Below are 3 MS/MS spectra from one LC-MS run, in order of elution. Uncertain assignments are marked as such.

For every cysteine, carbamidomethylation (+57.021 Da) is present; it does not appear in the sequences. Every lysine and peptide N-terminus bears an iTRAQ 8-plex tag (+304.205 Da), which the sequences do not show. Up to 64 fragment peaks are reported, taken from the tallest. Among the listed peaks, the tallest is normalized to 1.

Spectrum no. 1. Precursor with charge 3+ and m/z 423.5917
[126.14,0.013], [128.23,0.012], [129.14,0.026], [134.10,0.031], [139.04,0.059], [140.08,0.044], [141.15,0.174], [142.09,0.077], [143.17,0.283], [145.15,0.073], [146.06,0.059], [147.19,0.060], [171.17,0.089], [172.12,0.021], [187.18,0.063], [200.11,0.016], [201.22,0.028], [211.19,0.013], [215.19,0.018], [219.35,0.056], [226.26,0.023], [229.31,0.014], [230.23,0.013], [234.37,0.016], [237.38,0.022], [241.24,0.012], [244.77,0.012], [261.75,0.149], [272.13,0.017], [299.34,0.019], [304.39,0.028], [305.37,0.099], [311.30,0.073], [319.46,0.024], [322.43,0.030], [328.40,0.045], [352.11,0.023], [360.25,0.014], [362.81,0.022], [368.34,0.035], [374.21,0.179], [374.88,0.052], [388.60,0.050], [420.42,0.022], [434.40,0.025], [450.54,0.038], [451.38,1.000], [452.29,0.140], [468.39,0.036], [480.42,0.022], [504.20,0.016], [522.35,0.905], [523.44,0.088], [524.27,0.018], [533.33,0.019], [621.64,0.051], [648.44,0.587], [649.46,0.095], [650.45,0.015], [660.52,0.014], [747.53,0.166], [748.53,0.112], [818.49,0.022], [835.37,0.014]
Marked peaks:
m/z 522.35: y4
m/z 261.75: y4++
m/z 311.30: y5++ +V
m/z 648.44: b3 +FPV
m/z 747.53: b4 +V
m/z 374.21: b4++
m/z 523.44: y4 13C
m/z 649.46: b3 13C
Ranking:
  FPVVFLSR (confidence 85%)
Modified residues: only the fixed ones | Elemental formula: C55[13C]7H97N14[15N]O13 | Monoisotopic mass: 1267.7595 Da | Explained intensity: 40% | Bonds covered: 2 of 7 | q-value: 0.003 | Observed mass: 1267.753 Da | Order not shown by the fragments: F1-V3, F5-R8

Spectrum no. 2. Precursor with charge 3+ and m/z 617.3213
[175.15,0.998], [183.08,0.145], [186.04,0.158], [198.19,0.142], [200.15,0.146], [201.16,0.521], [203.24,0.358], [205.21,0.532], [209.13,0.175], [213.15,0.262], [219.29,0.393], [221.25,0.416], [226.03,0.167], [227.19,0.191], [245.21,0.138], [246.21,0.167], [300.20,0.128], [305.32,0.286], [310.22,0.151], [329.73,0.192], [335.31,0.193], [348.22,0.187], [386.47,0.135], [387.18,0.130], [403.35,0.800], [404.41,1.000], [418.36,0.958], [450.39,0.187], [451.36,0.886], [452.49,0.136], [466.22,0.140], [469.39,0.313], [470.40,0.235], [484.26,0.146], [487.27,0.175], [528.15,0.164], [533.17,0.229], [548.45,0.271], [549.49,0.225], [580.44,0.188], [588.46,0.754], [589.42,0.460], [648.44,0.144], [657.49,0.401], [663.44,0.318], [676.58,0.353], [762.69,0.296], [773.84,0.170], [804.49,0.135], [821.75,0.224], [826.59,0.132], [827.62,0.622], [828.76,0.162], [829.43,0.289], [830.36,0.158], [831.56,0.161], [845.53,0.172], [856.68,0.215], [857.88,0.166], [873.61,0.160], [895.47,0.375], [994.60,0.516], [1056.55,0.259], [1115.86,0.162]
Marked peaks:
m/z 175.15: y1 +R
m/z 418.36: y4 +GAD
m/z 676.58: y7 +SGN
m/z 387.18: y8++ +P
m/z 657.49: b3-H2O or y12-H2O++
Ranking:
  TLRCLEPSGNGADR (confidence 25%)
Observed mass: 1848.942 Da

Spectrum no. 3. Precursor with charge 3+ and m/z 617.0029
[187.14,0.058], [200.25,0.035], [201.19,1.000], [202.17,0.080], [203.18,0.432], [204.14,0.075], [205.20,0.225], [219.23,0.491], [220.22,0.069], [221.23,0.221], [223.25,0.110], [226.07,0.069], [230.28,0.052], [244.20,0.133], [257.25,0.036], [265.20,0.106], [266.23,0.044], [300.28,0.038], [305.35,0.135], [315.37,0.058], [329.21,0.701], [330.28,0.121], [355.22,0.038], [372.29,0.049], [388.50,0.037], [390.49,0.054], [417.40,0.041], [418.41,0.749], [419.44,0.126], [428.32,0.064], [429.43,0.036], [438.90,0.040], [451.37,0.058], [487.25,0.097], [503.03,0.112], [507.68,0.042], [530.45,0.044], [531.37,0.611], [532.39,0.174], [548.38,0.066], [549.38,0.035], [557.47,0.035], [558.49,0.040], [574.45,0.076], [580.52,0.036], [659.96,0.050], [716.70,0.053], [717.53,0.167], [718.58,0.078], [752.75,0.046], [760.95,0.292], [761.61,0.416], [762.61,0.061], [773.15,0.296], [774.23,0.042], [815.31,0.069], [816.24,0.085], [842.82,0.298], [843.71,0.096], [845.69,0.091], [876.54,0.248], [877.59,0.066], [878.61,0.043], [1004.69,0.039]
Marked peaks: no ion series assigned
Ranking: not identified
Observed mass: 1847.987 Da

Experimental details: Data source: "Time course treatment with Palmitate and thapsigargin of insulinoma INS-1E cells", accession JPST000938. The sample analysed here came from Rattus rattus. Conditions of this sample: material: INS-1E insulinoma cells; strain: INS-1E. The digesting enzyme was trypsin. Which instrument and fragmentation? LTQ Orbitrap Velos and CID. Fragment masses are of low resolution, good to about 0.5 m/z.